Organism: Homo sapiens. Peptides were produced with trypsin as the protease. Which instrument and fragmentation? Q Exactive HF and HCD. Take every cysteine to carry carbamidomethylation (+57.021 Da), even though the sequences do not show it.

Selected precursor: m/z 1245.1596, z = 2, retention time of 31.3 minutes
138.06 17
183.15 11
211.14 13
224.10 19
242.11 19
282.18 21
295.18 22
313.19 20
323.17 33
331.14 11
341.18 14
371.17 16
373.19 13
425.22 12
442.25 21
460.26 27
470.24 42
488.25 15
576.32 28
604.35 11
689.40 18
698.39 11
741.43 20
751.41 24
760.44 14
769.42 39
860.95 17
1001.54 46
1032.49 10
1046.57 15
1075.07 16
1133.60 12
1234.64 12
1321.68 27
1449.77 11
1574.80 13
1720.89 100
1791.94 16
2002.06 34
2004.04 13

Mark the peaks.
y5+ = 576.32 | y6+ +L = 689.40 | y7+ +A = 760.44 | y11+ = 1046.57 | y12+ +S = 1133.60 | y13+ +T = 1234.64 | y14+ +S = 1321.68 | y15+ +K = 1449.77 | y18+ +PSS = 1720.89 | y18++ = 860.95 | y19+ +A = 1791.94 | y21+ +PL = 2002.06 | y21++ = 1001.54 | y22++ +F = 1075.07 | b3+ +GPS = 242.11 | b4+ +V = 341.18 | b5+ +F = 488.25 | b7+ +PL = 698.39 | b8+ +A = 769.42 | b3-H2O+ = 224.10 | b4-H2O+ = 323.17 | b5-H2O+ = 470.24 | b8-H2O+ = 751.41 | a4+ = 313.19 | a5+ = 460.26 | a8+ = 741.43 | int(PL-CO) = 183.15 | int(PL) = 211.14 | int(PLA) = 282.18 | int(LGC) = 331.14

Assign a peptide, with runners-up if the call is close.
GPSVFPLAPSSKSTSGGTAALGCLVK (prob. 99%)

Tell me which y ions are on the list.
y5, y6, y7, y11, y12, y13, y14, y15, y18, y19, y21 and y22.